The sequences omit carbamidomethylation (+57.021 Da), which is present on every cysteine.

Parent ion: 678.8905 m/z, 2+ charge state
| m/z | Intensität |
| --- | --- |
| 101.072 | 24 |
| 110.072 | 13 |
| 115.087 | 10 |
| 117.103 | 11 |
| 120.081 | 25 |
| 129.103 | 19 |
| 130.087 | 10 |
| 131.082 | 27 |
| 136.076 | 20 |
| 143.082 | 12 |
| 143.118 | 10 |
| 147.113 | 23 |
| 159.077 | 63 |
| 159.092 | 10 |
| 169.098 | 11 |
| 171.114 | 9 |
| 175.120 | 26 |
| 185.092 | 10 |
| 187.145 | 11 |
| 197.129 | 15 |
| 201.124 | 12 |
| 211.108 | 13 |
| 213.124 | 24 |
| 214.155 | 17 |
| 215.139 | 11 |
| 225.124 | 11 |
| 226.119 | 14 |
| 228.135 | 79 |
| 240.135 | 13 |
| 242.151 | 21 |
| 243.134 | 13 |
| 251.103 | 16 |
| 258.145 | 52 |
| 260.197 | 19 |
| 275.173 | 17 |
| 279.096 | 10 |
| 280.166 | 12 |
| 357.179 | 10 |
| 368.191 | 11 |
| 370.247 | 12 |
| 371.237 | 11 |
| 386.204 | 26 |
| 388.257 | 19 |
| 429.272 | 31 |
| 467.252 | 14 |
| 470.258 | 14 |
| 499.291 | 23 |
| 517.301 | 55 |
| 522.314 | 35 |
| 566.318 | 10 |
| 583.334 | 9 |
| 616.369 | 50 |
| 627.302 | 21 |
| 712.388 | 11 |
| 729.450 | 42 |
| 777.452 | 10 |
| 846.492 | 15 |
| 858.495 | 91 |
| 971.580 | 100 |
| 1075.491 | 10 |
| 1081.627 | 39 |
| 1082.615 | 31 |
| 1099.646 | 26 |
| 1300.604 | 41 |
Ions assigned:
147.113  y1
260.197  y2
388.257  y3
517.301  y4
616.369  y5
729.450  y6
858.495  y7
971.580  y8
1099.646  y9
159.077  b2
258.145  b3
386.204  b4
499.291  b5
129.103  y1-H2O
130.087  y1-NH3
370.247  y3-H2O
1081.627  y9-H2O
1082.615  y9-NH3
240.135  b3-H2O
368.191  b4-H2O
131.082  a2
143.118  int(AV-CO)
171.114  int(AV)
214.155  int(QI-CO)
215.139  int(IE-CO)
225.124  int(IE-H2O)
228.135  int(VQ)
242.151  int(QI)
243.134  int(IE)
357.179  int(VEQ)
101.072  imm(Q)
ID: SAVQIELVEQLK
Estimated confidence: very strong
Molecular formula: C60H105N15O20
Calculated mass: 1355.7660 Da
Cleavages seen: 10 of 11
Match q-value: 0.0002
Protein match: Kinesin-like protein (SMACR_04781, A0A8S9A8R2)
Protein's organism: Sordaria macrospora
Neutral mass: 1355.766 Da
Residues the ladder does not order: S1-A2

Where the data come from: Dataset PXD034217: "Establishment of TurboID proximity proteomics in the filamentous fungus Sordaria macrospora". The sample analysed here came from Sordaria macrospora. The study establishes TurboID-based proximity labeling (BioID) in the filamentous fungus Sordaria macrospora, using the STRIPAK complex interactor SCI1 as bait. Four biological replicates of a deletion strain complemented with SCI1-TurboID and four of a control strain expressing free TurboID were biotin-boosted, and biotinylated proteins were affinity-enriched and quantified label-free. Proteolysis was carried out with trypsin. For these measurements the instrument was Q Exactive HF. Fragment peaks have been charge-reduced to 1+ wherever their charge could be determined.